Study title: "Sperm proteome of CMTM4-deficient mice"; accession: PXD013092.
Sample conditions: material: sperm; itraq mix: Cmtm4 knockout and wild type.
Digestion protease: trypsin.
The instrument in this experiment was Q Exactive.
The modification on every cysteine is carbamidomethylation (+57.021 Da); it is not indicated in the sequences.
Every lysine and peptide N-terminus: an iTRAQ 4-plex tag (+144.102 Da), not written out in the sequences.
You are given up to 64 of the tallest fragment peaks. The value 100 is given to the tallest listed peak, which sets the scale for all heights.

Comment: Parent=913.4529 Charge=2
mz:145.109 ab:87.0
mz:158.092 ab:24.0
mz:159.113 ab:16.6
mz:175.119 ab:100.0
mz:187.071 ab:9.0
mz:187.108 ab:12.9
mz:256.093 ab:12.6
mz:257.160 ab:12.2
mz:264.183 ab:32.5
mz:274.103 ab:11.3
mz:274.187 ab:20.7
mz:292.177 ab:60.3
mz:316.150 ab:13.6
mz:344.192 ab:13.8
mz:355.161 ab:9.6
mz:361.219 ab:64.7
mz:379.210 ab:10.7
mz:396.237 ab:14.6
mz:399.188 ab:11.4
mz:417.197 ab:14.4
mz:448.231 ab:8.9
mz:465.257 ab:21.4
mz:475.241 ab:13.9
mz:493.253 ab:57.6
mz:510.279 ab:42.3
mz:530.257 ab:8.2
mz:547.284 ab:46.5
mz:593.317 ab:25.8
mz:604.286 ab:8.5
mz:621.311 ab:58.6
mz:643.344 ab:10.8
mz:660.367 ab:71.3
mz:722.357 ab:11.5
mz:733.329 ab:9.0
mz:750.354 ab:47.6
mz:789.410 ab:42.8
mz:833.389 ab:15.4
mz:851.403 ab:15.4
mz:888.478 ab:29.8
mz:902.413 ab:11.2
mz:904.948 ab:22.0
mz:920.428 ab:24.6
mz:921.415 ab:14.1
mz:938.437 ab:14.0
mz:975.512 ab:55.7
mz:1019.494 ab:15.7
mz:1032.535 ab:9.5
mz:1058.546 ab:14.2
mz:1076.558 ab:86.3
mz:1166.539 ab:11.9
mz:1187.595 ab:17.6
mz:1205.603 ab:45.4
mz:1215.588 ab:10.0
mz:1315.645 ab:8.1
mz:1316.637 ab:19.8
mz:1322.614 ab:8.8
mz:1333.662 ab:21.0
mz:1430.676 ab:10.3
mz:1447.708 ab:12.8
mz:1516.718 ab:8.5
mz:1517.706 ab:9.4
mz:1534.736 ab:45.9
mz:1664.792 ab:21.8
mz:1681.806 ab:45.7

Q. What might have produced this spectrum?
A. FSNQETSVEIGESVR (confidence 0.99)

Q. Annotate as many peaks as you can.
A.
mz,ion
145.109,cleaved tag
158.092,y1-NH3
159.113,SV-CO internal
175.119,y1
187.071,GE internal
187.108,SV internal
256.093,GES-H2O internal
257.160,y2-NH3
264.183,a1
274.103,GES internal
274.187,y2
292.177,b1
316.150,SVE internal
344.192,y3-NH3
361.219,y3
379.210,b2
417.197,ETSV internal
465.257,a3
475.241,b3-H2O
493.253,b3
530.257,y5-NH3
547.284,y5
593.317,a4
604.286,b4-NH3
621.311,b4
643.344,y6-NH3
660.367,y6
722.357,a5
733.329,b5-NH3
750.354,b5
789.410,y7
833.389,b6-H2O
851.403,b6
888.478,y8
904.948,prec-NH3^2+
920.428,b7-H2O
921.415,b7-NH3
938.437,b7
975.512,y9
1019.494,b8-H2O
1058.546,y10-H2O
1076.558,y10
1166.539,b9
1187.595,y11-H2O
1205.603,y11
1315.645,y12-H2O
1316.637,y12-NH3
1333.662,y12
1430.676,y13-NH3
1447.708,y13
1516.718,y14-H2O
1517.706,y14-NH3
1534.736,y14